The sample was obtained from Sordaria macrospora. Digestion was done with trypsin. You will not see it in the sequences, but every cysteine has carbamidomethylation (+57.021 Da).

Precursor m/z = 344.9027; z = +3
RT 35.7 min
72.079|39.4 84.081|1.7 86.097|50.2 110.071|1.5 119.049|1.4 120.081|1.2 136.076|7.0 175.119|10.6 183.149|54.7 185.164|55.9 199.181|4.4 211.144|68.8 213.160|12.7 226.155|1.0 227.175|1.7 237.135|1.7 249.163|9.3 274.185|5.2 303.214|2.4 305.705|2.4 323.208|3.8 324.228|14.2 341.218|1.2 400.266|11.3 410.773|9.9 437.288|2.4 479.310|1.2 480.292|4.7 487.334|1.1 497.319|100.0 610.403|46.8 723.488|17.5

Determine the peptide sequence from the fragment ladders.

Charge 3+ and m/z 344.9027 put the neutral mass of the precursor at 1031.686 Da.

Reading the y ions from the C-terminus, with water plus a proton (19.018) as the start:
y1 175.119: +156.101 = R
y2 303.214: +128.095 = K
y3 400.266: +97.052 = P
y4 497.319: +97.053 = P
y5 610.403: +113.084 = L/I
y6 723.488: +113.085 = L/I
Remainder from the last y ion to MH+: 309.21 = a gap, left open

Partial sequence: <309.21>LLPPKR. Mass does not tell L from I, so L stands for either.

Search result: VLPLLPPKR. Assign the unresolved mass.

309.21 = VLP (calculated 309.205)
Its calculated mass is 1031.686 Da, and the precursor gives 1031.686.

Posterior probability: 99%
Assignments: 72.079 imm V; 84.081 imm K-NH3; 86.097 imm L/I; 175.119 y(1); 183.149 int(LP-CO); 185.164 a(2); 199.181 int(LL-CO); 211.144 int(LP); 213.160 b(2); 226.155 int(PK); 227.175 int(LL); 249.163 y(4) 2+; 274.185 y(7) 3+; 303.214 y(2); 305.705 y(5) 2+; 323.208 int(PPK); 324.228 int(LPL); 400.266 y(3); 410.773 y(7) 2+; 479.310 y(4)-H2O; 480.292 y(4)-NH3; 497.319 y(4); 610.403 y(5); 723.488 y(6)